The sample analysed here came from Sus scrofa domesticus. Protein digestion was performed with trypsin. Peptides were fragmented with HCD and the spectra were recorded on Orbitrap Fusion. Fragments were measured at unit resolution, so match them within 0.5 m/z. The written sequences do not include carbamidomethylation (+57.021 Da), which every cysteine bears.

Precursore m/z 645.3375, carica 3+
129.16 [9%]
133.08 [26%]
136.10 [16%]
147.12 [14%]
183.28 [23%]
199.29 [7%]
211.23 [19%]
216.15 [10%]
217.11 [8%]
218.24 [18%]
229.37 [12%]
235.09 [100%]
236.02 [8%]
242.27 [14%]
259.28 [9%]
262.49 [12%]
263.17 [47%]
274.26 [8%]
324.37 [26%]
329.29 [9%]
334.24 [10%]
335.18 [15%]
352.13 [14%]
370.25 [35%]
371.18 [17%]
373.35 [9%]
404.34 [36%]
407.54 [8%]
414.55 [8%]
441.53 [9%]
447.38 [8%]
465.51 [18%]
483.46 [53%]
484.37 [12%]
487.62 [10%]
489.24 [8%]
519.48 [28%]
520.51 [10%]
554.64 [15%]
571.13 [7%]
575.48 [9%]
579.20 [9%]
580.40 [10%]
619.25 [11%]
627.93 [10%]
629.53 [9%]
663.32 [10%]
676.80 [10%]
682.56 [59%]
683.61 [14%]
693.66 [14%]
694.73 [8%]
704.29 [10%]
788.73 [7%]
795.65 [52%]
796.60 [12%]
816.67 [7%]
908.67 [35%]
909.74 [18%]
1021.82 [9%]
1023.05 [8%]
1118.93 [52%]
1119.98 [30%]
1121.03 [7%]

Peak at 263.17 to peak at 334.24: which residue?
The spacing of 71.07 matches alanine (A), whose residue mass is 71.04.

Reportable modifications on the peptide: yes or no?
The answer is no.

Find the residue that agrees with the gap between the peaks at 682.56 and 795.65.
The match is leucine or isoleucine (L/I): gap 113.09, residue mass 113.08.

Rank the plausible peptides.
DFAPGSQLPILLYDGEAK, firm, 99%

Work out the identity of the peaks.
Y immonium 136.10 | y1 147.12 | y2 218.24 | a2 235.09 | b2 263.17 | y3-H2O 329.29 | b3 334.24 | y4 404.34 | y5 519.48 | y5 isotope 520.51 | b6 575.48 | y6 682.56 | y6 isotope 683.61 | y7 795.65 | y7 isotope 796.60 | b8 816.67 | y8 908.67 | y8 isotope 909.74 | y9 1021.82 | y10 1118.93 | y10 isotope 1119.98

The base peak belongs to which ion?
m/z 235.09 is a2: the first 2 residues (DF), charge 1+, minus CO.

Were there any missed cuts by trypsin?
Zero missed sites.

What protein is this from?
Chloride intracellular channel 3 (CLIC3, A0A8D1XIS7), residues 56 to 73.